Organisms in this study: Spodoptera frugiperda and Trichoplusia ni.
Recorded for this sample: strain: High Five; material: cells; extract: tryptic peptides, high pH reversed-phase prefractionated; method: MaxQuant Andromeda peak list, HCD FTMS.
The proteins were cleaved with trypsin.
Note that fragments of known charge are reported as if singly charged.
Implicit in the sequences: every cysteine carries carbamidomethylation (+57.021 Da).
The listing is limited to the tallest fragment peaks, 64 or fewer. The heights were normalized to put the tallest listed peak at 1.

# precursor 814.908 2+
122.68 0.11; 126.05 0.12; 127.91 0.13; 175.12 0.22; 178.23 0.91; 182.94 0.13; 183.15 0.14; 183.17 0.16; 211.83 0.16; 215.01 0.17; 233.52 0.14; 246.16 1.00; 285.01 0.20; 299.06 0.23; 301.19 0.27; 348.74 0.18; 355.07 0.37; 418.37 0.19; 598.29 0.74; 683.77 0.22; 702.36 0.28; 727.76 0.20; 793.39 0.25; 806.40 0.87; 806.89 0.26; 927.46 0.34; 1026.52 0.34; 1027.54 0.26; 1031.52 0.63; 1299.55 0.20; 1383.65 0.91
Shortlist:
* RATPGDTVEVPMEAR | probable, 90%
Monoisotopic mass: 1627.7988 Da
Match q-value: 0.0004
Source protein: WD repeat-containing protein 43 (LOC113505087, A0A7E5WTB8)
Species: Trichoplusia ni
Neutral mass: 1627.801 Da
Order taken from the database: R1-D6, T7-E9, P11-E13
Peaks accounted for:
* 246.16 = y2
* 1383.65 = b13
* 598.29 = b6
* 1031.52 = y9
* 1026.52 = b10
* 927.46 = b9
* 702.36 = y6
* 175.12 = y1